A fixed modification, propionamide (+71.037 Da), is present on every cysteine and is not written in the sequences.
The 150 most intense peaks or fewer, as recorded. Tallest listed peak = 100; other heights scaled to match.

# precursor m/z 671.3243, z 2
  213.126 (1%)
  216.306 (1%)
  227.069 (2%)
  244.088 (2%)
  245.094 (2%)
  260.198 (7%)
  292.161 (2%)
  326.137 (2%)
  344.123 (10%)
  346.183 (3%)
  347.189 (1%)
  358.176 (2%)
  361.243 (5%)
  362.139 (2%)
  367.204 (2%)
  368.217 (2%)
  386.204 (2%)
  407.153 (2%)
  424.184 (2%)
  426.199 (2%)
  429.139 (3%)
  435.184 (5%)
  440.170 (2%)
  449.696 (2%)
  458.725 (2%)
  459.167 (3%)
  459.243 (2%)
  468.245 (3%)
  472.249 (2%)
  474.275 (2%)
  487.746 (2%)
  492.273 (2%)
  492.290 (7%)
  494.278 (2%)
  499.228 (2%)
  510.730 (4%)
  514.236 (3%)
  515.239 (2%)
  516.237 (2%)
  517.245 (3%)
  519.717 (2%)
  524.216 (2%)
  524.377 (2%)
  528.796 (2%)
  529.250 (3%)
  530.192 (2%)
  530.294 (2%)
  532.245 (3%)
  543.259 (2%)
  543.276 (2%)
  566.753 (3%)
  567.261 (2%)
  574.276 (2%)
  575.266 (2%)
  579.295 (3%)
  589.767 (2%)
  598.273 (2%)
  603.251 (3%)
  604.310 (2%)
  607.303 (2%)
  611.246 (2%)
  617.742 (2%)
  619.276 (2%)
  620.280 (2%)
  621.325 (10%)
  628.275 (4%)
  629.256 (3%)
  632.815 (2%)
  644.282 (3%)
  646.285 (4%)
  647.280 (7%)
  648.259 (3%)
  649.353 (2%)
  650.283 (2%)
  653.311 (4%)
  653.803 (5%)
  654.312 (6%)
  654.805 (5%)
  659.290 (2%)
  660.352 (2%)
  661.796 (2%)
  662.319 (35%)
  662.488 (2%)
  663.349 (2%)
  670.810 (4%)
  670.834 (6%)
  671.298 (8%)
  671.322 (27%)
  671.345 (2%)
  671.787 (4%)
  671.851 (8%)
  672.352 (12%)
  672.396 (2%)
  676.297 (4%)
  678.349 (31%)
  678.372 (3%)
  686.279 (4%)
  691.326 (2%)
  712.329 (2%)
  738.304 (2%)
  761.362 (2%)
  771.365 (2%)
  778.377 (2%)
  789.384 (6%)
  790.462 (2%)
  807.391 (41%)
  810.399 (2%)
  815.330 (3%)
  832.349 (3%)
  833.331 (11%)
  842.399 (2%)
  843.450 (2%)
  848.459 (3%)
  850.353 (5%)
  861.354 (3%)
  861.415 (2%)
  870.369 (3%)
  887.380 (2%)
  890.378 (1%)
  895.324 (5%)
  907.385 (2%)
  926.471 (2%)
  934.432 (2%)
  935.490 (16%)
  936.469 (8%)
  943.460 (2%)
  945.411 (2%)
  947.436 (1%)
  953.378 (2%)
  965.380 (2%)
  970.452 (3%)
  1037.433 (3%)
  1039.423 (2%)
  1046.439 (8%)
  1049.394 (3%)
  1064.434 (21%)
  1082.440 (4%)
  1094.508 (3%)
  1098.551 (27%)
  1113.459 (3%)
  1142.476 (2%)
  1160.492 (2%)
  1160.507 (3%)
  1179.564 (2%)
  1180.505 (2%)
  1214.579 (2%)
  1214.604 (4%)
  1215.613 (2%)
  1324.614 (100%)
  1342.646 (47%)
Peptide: QDYKEGEMTLK (prob. 99%)
Modified residues: none
Error: +4.3 ppm
Cleavages seen: 10 of 10
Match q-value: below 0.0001
Protein: Proteasome subunit alpha type-4 (PSMA4, P25789)
Species: Homo sapiens
Order taken from the database: none
Peaks accounted for:
* 807.39 = y7
* 662.32 = precursor-H2O++
* 678.35 = y6
* 671.32 = precursor++
* 1098.55 = y9
* 1064.43 = b9-H2O
* 935.49 = y8
* 833.33 = b7-NH3
* 621.33 = y5
* 492.29 = y4
* 260.20 = y2
* 789.38 = y7-H2O
* 361.24 = y3
* 850.35 = b7
* 646.29 = b5-H2O
* 1082.44 = b9
* 832.35 = b7-H2O
* 468.25 = y8++
* 517.25 = b4-H2O
* 407.15 = b3
* 459.24 = y8-H2O++
* 244.09 = b2
* 362.14 = int. EMT
* 474.28 = y4-H2O
* 227.07 = b2-NH3
* 604.31 = y5-NH3
* 607.30 = y10++
* 598.27 = b10++

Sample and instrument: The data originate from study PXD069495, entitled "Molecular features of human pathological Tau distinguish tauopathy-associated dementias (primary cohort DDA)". The biological source of the sample is Homo sapiens. Recorded for this sample: material: cerebral cortex; clinical group: Alzheimer disease; extract: sarkosyl-insoluble fraction. Proteolysis was carried out with trypsin. The instrument in this experiment was timsTOF Pro.